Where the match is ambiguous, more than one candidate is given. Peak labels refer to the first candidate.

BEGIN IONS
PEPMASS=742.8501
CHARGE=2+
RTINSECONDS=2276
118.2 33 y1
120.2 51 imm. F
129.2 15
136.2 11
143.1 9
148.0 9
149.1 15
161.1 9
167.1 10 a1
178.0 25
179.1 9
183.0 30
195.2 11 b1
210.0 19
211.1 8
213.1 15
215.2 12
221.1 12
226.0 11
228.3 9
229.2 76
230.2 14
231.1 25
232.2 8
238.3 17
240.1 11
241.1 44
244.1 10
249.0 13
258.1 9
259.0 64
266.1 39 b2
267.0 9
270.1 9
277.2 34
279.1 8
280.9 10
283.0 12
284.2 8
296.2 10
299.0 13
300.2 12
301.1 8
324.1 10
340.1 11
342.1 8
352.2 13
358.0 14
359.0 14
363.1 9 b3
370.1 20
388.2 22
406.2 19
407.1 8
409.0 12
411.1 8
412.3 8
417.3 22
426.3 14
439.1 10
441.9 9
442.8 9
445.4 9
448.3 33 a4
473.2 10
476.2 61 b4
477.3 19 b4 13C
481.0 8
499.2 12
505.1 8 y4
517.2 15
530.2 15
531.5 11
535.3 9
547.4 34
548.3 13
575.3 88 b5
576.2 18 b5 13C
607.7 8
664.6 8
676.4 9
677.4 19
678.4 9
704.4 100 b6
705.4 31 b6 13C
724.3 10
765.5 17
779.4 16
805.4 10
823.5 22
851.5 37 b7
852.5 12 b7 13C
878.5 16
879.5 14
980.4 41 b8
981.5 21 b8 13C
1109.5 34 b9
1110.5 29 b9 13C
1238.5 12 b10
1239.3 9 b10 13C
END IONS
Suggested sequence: [Carbamidomethyl]-HAPLVEFEEEEV (fair, 75%); else H[Carbamidomethyl]APLVEFEEEEV (speculative, 15%)
Localization is not certain.
Organism: Rattus norvegicus

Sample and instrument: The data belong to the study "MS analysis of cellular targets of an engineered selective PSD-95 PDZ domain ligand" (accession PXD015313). Species sampled: Rattus norvegicus. The study engineers a paralog-selective ligand for the PDZ domains of PSD-95 by fusing a phage-display-selected fibronectin domain (Xph20) to a PDZ-binding motif (ETWV). Biotinylated Xph20-ETWV, a naive-scaffold fusion (Xph0-ETWV) and a non-binding control (mScarlet-I) were used as baits in pull-downs from rat brain lysate, in triplicate, and bound proteins were identified by LC-MS/MS. Recorded for this sample: strain: Sprague-Dawley; material: brain lysate pull-down; extract: streptavidin pull-down, in-gel tryptic digest. enzyme=trypsin. The instrument was Orbitrap Fusion Lumos, and the fragmentation method was HCD. Fragment tolerance: 0.5 m/z.